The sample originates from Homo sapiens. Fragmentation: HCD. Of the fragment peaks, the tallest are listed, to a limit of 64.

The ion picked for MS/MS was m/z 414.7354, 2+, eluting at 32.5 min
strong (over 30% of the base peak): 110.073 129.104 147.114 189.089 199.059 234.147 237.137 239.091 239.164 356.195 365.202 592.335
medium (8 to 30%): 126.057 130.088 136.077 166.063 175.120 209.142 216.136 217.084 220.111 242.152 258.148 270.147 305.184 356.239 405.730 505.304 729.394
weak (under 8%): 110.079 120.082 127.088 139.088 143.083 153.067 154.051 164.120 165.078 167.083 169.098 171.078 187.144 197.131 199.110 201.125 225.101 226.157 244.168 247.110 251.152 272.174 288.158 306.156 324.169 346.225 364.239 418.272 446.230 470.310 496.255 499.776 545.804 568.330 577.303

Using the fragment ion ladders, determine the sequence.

The precursor ion (m/z 414.7354, charge 2+) has a neutral mass of 827.456 Da.

The y ions, taken from the C-terminus, build up from water plus a proton (19.018):
y1 147.114: +128.096 = K
y2 234.147: +87.033 = S
y3 305.184: +71.037 = A
y4 418.272: +113.088 = L/I
y5 505.304: +87.032 = S
y6 592.335: +87.031 = S
y7 729.394: +137.059 = H
MH+ exceeds the last y ion by 99.07, corresponding to V

b ions, from the N-terminus, starting at a proton (1.007):
b2 237.137: +236.130 = a gap (could be H + V, in either order)
b3 324.169: +87.032 = S

VHSSLASK matches; calculated mass 827.450 Da. Telling L from I takes more than these masses.

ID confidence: 0.99
Labelled peaks:
imm(H) 110.073
y(1)-H2O 129.104
y(1)-NH3 130.088
y(1) 147.114
y(4)-NH3^2 201.125
a(2) 209.142
y(2)-H2O 216.136
internal HS 225.101
y(2) 234.147
b(2) 237.137
y(3)-NH3 288.158
y(3) 305.184
b(3)-H2O 306.156
b(3) 324.169
y(7)-H2O^2 356.195
y(7)^2 365.202
prec-H2O^2 405.730
y(4) 418.272
y(5) 505.304
y(6) 592.335
y(7) 729.394